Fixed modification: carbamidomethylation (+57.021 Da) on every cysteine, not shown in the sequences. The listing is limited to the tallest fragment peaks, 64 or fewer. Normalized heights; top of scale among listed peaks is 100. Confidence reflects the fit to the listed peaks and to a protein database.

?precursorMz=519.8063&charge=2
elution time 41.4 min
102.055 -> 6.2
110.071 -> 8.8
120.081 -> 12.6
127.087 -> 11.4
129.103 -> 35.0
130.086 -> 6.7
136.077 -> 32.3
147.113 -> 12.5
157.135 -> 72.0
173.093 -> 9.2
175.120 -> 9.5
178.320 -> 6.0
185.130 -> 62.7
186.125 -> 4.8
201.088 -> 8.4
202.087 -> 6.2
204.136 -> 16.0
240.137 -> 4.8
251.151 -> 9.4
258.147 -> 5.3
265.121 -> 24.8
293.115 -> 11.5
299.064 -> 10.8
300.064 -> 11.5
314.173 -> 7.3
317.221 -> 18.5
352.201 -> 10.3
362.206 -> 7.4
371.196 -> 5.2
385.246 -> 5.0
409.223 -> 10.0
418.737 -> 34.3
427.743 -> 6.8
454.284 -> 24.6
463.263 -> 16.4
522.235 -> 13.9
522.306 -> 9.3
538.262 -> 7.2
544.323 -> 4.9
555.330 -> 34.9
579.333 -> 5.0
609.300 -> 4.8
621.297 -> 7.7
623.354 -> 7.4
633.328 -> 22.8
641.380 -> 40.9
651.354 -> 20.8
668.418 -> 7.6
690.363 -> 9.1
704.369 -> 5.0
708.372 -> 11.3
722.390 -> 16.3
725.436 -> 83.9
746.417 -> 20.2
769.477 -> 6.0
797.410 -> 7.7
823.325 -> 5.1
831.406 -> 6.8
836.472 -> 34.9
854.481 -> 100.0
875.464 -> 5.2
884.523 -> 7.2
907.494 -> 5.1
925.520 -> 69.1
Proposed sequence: LAQ[Deamidated]GLTHLGK (0.99)
Modified residues: deamidation on Q3; Theoretical neutral mass: 1037.5869 Da; Error: +10.7 ppm; Cleavages seen: 9 of 9; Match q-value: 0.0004; Protein: 26S proteasome non-ATPase regulatory subunit 2 (PSMD2, Q13200); Residues: 764-773; Observed mass: 1037.598 Da
Peaks accounted for:
102.055 -> 6.2 "?"
110.071 -> 8.8 "imm. H"
120.081 -> 12.6 "?"
127.087 -> 11.4 "?"
129.103 -> 35.0 "y_1-H2O"
130.086 -> 6.7 "y_1-NH3"
136.077 -> 32.3 "?"
147.113 -> 12.5 "y_1"
157.135 -> 72.0 "a_2"
173.093 -> 9.2 "internal-AQ[Deamidated]-CO"
175.120 -> 9.5 "?"
178.320 -> 6.0 "?"
185.130 -> 62.7 "b_2"
186.125 -> 4.8 "y_2-H2O"
201.088 -> 8.4 "internal-AQ[Deamidated]"
202.087 -> 6.2 "?"
204.136 -> 16.0 "y_2"
240.137 -> 4.8 "?"
251.151 -> 9.4 "internal-HL"
258.147 -> 5.3 "?"
265.121 -> 24.8 "?"
293.115 -> 11.5 "?"
299.064 -> 10.8 "?"
300.064 -> 11.5 "?"
314.173 -> 7.3 "b_3"
317.221 -> 18.5 "y_3"
352.201 -> 10.3 "internal-LTH"
362.206 -> 7.4 "?"
371.196 -> 5.2 "b_4"
385.246 -> 5.0 "?"
409.223 -> 10.0 "internal-GLTH"
418.737 -> 34.3 "y_8-H2O^2"
427.743 -> 6.8 "y_8^2"
454.284 -> 24.6 "y_4"
463.263 -> 16.4 "y_9^2"
522.235 -> 13.9 "?"
522.306 -> 9.3 "?"
538.262 -> 7.2 "?"
544.323 -> 4.9 "?"
555.330 -> 34.9 "y_5"
579.333 -> 5.0 "?"
609.300 -> 4.8 "?"
621.297 -> 7.7 "?"
623.354 -> 7.4 "?"
633.328 -> 22.8 "?"
641.380 -> 40.9 "?"
651.354 -> 20.8 "?"
668.418 -> 7.6 "y_6"
690.363 -> 9.1 "?"
704.369 -> 5.0 "?"
708.372 -> 11.3 "?"
722.390 -> 16.3 "b_7"
725.436 -> 83.9 "y_7"
746.417 -> 20.2 "?"
769.477 -> 6.0 "?"
797.410 -> 7.7 "?"
823.325 -> 5.1 "?"
831.406 -> 6.8 "?"
836.472 -> 34.9 "y_8-H2O"
854.481 -> 100.0 "y_8"
875.464 -> 5.2 "b_9-NH3"
884.523 -> 7.2 "?"
907.494 -> 5.1 "?"
925.520 -> 69.1 "y_9"

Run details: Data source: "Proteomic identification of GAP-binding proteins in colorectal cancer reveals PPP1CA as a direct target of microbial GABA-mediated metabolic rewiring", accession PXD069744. The sample analysed here came from Homo sapiens. Experimental condition: strain: RKO; material: cell lysate; health: colorectal cancer; treatment: glyceraldehyde 3-phosphate. Enzyme used for proteolysis: trypsin. Acquisition: HCD on Orbitrap Fusion Lumos.